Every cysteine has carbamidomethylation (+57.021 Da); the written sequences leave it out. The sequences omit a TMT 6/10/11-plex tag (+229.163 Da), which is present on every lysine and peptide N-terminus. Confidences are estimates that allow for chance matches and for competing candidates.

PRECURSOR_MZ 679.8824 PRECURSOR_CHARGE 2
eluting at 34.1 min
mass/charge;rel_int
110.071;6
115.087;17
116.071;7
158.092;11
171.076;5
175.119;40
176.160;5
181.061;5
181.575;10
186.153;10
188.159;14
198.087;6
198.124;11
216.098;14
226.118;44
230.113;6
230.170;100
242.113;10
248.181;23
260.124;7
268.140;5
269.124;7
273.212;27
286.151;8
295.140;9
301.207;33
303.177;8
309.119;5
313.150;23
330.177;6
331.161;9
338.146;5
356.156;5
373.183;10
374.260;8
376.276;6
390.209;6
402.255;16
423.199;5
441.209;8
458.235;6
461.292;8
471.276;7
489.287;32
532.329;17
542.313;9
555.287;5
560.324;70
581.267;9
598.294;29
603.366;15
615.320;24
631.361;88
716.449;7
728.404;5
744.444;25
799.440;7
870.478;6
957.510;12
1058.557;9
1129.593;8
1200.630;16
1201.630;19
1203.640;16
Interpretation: ATSAALPQSQR (prob. 0.99)
Modifications: only the fixed ones
Formula: C54[13C]4H100N17[15N]O19
Mass error: -1.0 ppm
Share of listed intensity explained: 78%
Bond coverage: 9 of 10
Protein's organism: Mus musculus
Neutral mass: 1357.750 Da
Order not fixed by the main ion series: P7-Q8
Peak labels:
- y1-NH3+, 158.092
- y1+, 175.119
- int. QS-H2O, 198.087
- int. PQ-CO, 198.124
- int. QS, 216.098
- int. PQ, 226.118
- int. SAA, 230.113
- whole tag, 230.170
- int. TSA-H2O, 242.113
- int. TSA, 260.124
- a1+, 273.212
- y2-NH3+, 286.151
- int. PQS-H2O, 295.140
- b1+, 301.207
- y2+, 303.177
- int. PQS, 313.150
- int. TSAA, 331.161
- y3-NH3+, 373.183
- a2+, 374.260
- y3+, 390.209
- b2+, 402.255
- int. PQSQ, 441.209
- a3+, 461.292
- b3-H2O+, 471.276
- b3+, 489.287
- a4+, 532.329
- b4-H2O+, 542.313
- b4+, 560.324
- y5-NH3+, 598.294
- a5+, 603.366
- y5+, 615.320
- b5+, 631.361
- a6+, 716.449
- y6+, 728.404
- b6+, 744.444
- y7+, 799.440
- y8+, 870.478
- y9+, 957.510
- y10+, 1058.557

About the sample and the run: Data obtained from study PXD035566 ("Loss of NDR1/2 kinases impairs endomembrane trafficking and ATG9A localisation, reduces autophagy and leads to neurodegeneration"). The origin of the sample is Mus musculus. Experimental condition: strain: C57BL/6J background; material: hippocampus; time: postnatal day 20; extract: total proteome (phospho-enrichment flow-through), high-pH reversed-phase fraction; tmt mix: 5 control and 5 Ndr1/2 double knockout hippocampi; fraction: high-pH fraction 4. Protein digestion was performed with trypsin. MS instrument: Orbitrap Eclipse | fragmentation: HCD.